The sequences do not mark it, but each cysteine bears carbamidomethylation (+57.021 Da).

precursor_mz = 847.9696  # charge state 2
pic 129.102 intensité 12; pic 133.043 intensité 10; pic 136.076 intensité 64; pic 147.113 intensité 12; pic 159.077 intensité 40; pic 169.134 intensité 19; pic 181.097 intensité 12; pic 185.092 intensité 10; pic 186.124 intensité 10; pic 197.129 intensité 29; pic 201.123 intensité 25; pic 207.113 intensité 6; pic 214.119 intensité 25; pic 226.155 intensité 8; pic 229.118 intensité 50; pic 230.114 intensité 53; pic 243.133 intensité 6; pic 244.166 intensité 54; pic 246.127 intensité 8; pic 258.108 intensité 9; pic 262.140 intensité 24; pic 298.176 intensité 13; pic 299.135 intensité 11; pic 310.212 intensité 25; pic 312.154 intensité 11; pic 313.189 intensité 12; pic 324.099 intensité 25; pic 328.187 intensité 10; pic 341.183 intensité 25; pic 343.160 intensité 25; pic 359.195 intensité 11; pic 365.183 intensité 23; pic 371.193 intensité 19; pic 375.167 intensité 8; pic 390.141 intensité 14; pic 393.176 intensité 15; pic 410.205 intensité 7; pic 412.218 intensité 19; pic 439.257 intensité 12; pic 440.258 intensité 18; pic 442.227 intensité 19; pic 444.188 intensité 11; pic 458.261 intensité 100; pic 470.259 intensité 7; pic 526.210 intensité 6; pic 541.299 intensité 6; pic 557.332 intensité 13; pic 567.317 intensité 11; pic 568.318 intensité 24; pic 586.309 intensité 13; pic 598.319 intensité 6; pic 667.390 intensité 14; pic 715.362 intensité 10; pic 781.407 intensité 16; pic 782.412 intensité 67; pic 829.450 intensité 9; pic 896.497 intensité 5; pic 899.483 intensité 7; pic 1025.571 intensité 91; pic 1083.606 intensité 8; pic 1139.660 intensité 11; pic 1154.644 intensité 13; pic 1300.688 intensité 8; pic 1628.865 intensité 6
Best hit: VEVNVAAINEVVPVDK - 0.99
Modifications: none | Molecular formula: C75H127N19O25 | Mass error: -0.2 ppm | Backbone bonds with an ion: 10 of 15 | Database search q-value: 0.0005 | Neutral mass: 1693.925 Da | Order not fixed by the main ion series: V1-E2, A7-I8, N9-V11, P13-V14
Ion assignments:
147.11  y1
262.14  y2
458.26  y4
557.33  y5
899.48  y8
1083.61  y10
1154.64  y11
229.12  b2
328.19  b3
442.23  b4
541.30  b5
129.10  y1-H2O
201.12  a2
312.15  PVD internal
313.19  VNV internal
343.16  EVN internal

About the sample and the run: The study's record names Spodoptera frugiperda and Trichoplusia ni. Sample conditions: strain: Sf21; material: cells; extract: tryptic peptides, high pH reversed-phase prefractionated; method: MaxQuant Andromeda peak list, HCD FTMS. Cleaved with trypsin. Where isotope peaks gave a fragment's charge, it was converted to its singly charged m/z.